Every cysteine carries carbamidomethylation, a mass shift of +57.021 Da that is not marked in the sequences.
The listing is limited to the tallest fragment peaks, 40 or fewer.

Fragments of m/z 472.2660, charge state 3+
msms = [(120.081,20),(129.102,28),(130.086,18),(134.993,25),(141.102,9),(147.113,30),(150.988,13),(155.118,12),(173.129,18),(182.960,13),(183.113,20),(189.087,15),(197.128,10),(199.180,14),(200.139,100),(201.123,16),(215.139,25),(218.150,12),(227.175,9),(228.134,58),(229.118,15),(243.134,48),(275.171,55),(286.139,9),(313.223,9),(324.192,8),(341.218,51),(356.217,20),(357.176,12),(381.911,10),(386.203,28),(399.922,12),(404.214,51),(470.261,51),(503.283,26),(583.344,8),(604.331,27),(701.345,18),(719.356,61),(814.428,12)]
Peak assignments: 147.113: y1, 218.150: y2, 275.171: y3, 404.214: y4, 503.283: y5, 604.331: y6, 719.356: y7, 228.134: b2, 341.218: b3, 470.261: b4, 583.344: b5, 129.102: y1-H2O, 130.086: y1-NH3, 201.123: y2-NH3, 386.203: y4-H2O, 701.345: y7-H2O, 814.428: y8-H2O, 324.192: b3-NH3, 200.139: a2, 313.223: a3, 199.180: int LL-CO, 215.139: int LE-CO, 227.175: int LL, 229.118: int ID, 243.134: int LE, 286.139: int VEG, 356.217: int LLE, 357.176: int VEGA
Call: NLLEIIDTVEGAK, 99%
Mods: none | Bonds covered: 11 of 12 | From protein: Histidine--tRNA ligase (hisS, C7G6Y8) | Taxon: Roseburia intestinalis

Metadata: The sample was sourced from Roseburia intestinalis L1-82. The sample: strain: L1-82; genome: PRJNA30005; medium: YCFA with 0.5% acetylated galactoglucomannan; time: mid-exponential phase. Enzyme used for proteolysis: trypsin. Tandem mass spectra were obtained on Q Exactive by means of HCD fragmentation.